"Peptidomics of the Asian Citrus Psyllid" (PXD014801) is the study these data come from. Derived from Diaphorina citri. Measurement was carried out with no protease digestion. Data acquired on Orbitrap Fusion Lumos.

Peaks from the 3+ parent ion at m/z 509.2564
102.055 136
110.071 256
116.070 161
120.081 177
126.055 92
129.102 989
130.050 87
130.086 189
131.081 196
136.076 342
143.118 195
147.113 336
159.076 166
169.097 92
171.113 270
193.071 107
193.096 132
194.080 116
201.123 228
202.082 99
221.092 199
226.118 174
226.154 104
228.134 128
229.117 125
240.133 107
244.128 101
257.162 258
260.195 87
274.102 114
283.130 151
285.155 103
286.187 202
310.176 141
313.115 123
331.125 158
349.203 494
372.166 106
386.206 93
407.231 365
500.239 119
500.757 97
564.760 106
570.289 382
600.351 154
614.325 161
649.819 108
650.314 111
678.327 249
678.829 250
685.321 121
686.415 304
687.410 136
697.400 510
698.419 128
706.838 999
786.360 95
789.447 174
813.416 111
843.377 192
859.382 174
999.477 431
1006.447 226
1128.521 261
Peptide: LGGGLEGEKDYPYK (confident, 99%)
Mods: none
Error: +0.9 ppm
Share of listed intensity explained: 50%
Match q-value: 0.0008
From protein: Cysteine proteinase CG12163 (LOC103509189, A0A1S4EBS6)
Position in protein: 121-134
Species: Diaphorina citri
Neutral mass: 1524.747 Da
Residues the ladder does not order: G7-E8
Assigned peaks: 147.11 (y1 +K); 310.18 (y2 +Y); 407.23 (y3 +P); 570.29 (y4 +Y); 685.32 (y5 +D); 813.42 (y6 +K); 999.48 (y8 +GE); 500.24 (y8²⁺); 1128.52 (y9 +E); 564.76 (y9²⁺); 649.82 (y11²⁺ +GL); 678.33 (y12²⁺ +G); 706.84 (y13²⁺ +G); 171.11 (b2 +LG); 228.13 (b3 +G); 285.16 (b4 +G); 129.10 (y1-H2O); 130.09 (y1-NH3); 143.12 (a2); 257.16 (a4); 102.06 (imm(E)); 136.08 (imm(Y)); 650.31 (y11²⁺ M+1); 678.83 (y12²⁺ M+1)